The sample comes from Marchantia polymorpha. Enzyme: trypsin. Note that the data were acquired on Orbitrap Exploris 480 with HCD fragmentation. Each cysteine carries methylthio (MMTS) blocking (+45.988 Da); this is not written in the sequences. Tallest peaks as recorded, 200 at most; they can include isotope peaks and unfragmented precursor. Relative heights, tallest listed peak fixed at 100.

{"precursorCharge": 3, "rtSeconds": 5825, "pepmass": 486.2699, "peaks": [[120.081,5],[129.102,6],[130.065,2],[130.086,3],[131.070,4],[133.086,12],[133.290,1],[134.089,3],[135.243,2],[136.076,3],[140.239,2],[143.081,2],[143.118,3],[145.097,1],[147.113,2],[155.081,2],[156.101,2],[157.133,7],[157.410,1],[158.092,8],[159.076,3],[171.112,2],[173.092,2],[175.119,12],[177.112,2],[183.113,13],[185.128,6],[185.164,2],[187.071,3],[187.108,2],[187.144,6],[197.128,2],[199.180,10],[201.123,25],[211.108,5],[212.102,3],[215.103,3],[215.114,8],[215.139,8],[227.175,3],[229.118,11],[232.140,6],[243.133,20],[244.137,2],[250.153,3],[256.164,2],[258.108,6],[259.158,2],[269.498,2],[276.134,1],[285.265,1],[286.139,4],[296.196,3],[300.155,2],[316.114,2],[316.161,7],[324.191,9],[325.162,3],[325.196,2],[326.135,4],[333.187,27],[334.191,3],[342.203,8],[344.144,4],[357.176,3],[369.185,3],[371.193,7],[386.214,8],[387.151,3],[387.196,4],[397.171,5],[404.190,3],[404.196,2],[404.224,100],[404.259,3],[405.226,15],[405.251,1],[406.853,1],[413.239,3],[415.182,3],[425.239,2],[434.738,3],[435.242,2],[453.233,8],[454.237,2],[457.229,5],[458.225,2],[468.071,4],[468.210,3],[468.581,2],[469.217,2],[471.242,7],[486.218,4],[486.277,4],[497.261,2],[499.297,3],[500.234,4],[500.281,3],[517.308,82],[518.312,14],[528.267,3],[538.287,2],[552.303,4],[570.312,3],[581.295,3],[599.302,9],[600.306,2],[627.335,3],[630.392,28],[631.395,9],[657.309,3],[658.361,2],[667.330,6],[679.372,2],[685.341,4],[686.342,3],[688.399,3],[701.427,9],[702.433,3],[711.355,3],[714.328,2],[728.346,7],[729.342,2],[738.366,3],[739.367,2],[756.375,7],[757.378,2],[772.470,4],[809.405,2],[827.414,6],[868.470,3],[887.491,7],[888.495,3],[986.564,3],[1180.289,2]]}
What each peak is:
ion	m/z
y(1) +R	175.119
y(2) +G	232.140
y(3) +T	333.187
y(4) +A	404.224
y(5) +I	517.308
y(5)++	259.158
y(6) +L	630.392
y(7) +A	701.427
y(8) +A	772.470
y(9) +D	887.491
y(10) +V	986.564
b(2) +EV	229.118
b(3) +L	342.203
b(4) +E	471.242
b(5) +V	570.312
b(6) +D	685.341
b(7) +A	756.375
b(8) +A	827.414
y(1)-NH3	158.092
y(2)-NH3	215.114
y(3)-NH3	316.161
y(4)-H2O	386.214
y(4)-NH3	387.196
y(5)-H2O	499.297
y(5)-NH3	500.281
y(5)-H2O++	250.153
b(2)-H2O	211.108
b(3)-H2O	324.191
b(4)-H2O	453.233
b(5)-H2O	552.303
b(6)-H2O	667.330
b(7)-H2O	738.366
b(8)-H2O	809.405
a(2)	201.123
internal AA	143.081
internal AT-CO	145.097
internal AT-H2O	155.081
internal AL-CO	157.133
internal TG	159.076
internal AT	173.092
internal AL	185.128
internal DA	187.071
internal VD-CO	187.108
internal LI-CO	199.180
internal VD	215.103
internal LE-CO	215.139
internal LI	227.175
internal LE	243.133
internal AAL	256.164
internal DAA	258.108
internal VDA	286.139
internal EVD-H2O	326.135
internal EVD	344.144
internal VDAA	357.176
internal DAAL	371.193
internal EVDA	415.182
internal LEVD	457.229
internal LE 13C	244.137
b(3)-H2O 13C	325.196
y(3) 13C	334.191
y(4) 13C	405.226
b(4)-H2O 13C	454.237
y(5) 13C	518.312
y(6) 13C	631.395
b(6) 13C	686.342
y(7) 13C	702.433
b(7)-H2O 13C	739.367
b(7) 13C	757.378
y(9) 13C	888.495
Best hit: EVLEVDAALIATGR
ID confidence: 99%
Not ruled out: none close
PTMs: none
Calculated monoisotopic mass: 1455.7933 Da
Explained intensity: 75%
Bond coverage: 12 of 13
Source protein: Dihydrolipoyl dehydrogenase (AXG93_369s1030, A0A176VSI1)
Residues: 355-368
Residues the ladder does not order: E1-V2